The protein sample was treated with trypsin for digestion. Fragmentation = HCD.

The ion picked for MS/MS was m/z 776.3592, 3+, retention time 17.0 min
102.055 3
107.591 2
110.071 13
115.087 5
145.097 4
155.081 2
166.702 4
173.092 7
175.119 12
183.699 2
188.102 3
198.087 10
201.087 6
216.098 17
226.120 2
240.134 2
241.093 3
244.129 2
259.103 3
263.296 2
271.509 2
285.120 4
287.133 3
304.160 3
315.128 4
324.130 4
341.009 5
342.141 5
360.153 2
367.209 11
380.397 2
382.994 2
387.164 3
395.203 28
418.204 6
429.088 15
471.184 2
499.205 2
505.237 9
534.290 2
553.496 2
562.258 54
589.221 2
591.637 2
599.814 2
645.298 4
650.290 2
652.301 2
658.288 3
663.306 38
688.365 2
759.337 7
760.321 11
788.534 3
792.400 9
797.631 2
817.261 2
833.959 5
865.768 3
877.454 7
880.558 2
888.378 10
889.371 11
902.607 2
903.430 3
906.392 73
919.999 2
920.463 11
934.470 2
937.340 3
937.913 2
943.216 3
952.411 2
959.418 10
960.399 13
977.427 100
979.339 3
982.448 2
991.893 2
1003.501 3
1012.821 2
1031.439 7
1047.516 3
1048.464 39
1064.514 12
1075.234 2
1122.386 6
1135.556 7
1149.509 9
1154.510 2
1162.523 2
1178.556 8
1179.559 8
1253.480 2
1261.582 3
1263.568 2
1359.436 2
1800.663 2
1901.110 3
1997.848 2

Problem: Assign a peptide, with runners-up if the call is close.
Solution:
1. VSAHPK[+43.0058]EQGSNTAAENTGSNER	firm, 99%

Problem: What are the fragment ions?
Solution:
y1 175.119
y2 304.160
y3 418.204
y4 505.237
y5 562.258
y6 663.306
y8 906.392
y9 977.427
y10 1048.464
y11 1149.509
y12 1263.568
b4 395.203
b7 792.400
b8 920.463
b10 1064.514
b11 1178.556
y2-NH3 287.133
y6-H2O 645.298
y7-H2O 759.337
y7-NH3 760.321
y8-H2O 888.378
y8-NH3 889.371
y9-H2O 959.418
y9-NH3 960.399
y10-NH3 1031.439
b3-H2O 240.134
b8-NH3 903.430
b12-H2O 1261.582
a4 367.209
TA-CO internal 145.097
TA-H2O internal 155.081
TA internal 173.092
NT-CO internal 188.102
NT-H2O internal 198.087
AE internal 201.087
NT internal 216.098
TAA-H2O internal 226.120
GSN-H2O internal 241.093
TAA internal 244.129
GSN internal 259.103
EQG internal 315.128
GSNT internal 360.153
QGSN internal 387.164
E immonium 102.055
H immonium 110.071
b11 M+1 1179.559

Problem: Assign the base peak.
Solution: The peak at m/z 977.427 is y9: the last 9 residues (AENTGSNER), charge 1+.